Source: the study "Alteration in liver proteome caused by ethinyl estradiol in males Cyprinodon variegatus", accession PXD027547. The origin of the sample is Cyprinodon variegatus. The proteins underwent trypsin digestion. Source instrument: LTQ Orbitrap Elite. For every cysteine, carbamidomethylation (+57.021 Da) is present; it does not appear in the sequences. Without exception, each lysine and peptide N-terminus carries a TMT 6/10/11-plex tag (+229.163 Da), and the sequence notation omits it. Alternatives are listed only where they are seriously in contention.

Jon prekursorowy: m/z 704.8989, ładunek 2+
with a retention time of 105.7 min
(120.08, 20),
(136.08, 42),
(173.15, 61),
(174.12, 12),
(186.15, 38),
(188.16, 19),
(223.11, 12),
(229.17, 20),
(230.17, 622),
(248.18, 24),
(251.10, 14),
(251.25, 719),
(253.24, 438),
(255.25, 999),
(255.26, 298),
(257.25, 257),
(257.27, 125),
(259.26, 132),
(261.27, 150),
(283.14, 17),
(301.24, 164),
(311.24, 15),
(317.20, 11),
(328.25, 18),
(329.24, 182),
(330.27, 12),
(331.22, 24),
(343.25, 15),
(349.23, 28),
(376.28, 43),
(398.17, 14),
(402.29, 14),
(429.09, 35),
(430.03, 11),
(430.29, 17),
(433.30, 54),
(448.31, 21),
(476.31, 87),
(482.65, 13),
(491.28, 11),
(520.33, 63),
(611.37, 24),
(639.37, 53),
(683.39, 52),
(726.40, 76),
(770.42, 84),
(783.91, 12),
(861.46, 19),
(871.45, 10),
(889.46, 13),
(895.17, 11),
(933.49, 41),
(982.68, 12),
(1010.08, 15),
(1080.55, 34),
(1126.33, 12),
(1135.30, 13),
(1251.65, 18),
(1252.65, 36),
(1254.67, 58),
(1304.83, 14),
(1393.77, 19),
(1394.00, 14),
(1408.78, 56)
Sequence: VFYSYSGK 0.99
Mods: only the fixed ones
Calculated mass: 1407.7804 Da
Cleavages seen: 7 of 7
Protein: Protein S100 (A0A3Q2EE09)
Position in protein: 15-22
Organism: Cyprinodon variegatus
Residues the ladder does not order: none
Peaks accounted for:
376.28,y1 +K
433.30,y2 +G
520.33,y3 +S
683.39,y4 +Y
770.42,y5 +S
933.49,y6 +Y
1080.55,y7 +F
329.24,b1 +V
476.31,b2 +F
639.37,b3 +Y
726.40,b4 +S
889.46,b5 +Y
871.45,b5-H2O
301.24,a1
448.31,a2
611.37,a3
861.46,a5
1408.78,precursor
120.08,imm. F
136.08,imm. Y
230.17,intact tag